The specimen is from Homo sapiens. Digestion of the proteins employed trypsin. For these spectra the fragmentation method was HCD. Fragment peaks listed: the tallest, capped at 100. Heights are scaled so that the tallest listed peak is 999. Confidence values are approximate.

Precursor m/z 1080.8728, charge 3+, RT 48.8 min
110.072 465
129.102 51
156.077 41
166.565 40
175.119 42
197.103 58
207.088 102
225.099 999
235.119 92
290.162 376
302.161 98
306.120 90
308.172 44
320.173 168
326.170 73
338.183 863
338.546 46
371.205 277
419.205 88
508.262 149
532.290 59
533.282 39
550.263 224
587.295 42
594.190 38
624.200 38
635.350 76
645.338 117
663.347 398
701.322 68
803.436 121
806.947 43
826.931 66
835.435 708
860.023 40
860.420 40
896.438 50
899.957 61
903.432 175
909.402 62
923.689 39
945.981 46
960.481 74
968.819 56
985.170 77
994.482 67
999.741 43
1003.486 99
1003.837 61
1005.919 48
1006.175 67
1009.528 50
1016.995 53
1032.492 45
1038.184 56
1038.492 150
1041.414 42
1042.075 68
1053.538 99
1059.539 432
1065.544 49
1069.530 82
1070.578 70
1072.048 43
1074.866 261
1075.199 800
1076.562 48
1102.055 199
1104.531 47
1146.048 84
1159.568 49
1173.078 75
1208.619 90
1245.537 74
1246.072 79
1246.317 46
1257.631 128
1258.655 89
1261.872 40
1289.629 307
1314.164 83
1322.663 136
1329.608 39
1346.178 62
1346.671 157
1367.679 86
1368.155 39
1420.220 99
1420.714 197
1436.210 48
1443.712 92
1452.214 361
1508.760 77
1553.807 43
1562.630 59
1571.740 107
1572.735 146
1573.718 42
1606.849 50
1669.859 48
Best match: HSLPDLPYDYGALEPHINAQIM[+15.9949]QLHHSK
Confidence: 99%
Alternatives: none close
PTMs: oxidation on M22
Chemical formula: C145H218N40O43S
Mass error: +4.4 ppm
Intensity explained: 74%
Protein match: Superoxide dismutase [Mn], mitochondrial (SOD2, P04179)
Location: 26-53
Measured neutral mass: 3239.597 Da
Peak annotations: 110.072 -> Imm-H; 129.102 -> y1-H2O; 197.103 -> a2; 207.088 -> b2-H2O; 225.099 -> b2; 235.119 -> internal PH; 320.173 -> b3-H2O; 326.170 -> internal LPD; 338.183 -> b3; 371.205 -> y3; 508.262 -> y4; 533.282 -> internal PHINA; 550.263 -> b5; 635.350 -> a6; 645.338 -> b6-H2O; 663.347 -> b6; 803.436 -> y14-CH4SO++; 826.931 -> y14-NH3++; 835.435 -> y14++; 896.438 -> y7; 899.957 -> y15++; 903.432 -> b16++; 1006.175 -> y26+++; 1009.528 -> y8; 1016.995 -> b18++; 1038.492 -> b9; 1059.539 -> precursor-CH4SO+++; 1074.866 -> precursor-H2O+++; 1075.199 -> precursor-NH3+++; 1102.055 -> y19++; 1159.568 -> y20++; 1173.078 -> b21++; 1208.619 -> y10; 1257.631 -> y22-CH4SO++; 1289.629 -> y22++; 1322.663 -> y11; 1329.608 -> b12; 1346.178 -> y23++; 1346.671 -> y23++ iso1; 1420.220 -> y25-CH4SO++; 1420.714 -> y25-CH4SO++ iso1; 1443.712 -> y25-NH3++; 1452.214 -> y25++; 1508.760 -> y26++; 1571.740 -> b14; 1572.735 -> b14 iso1; 1669.859 -> y14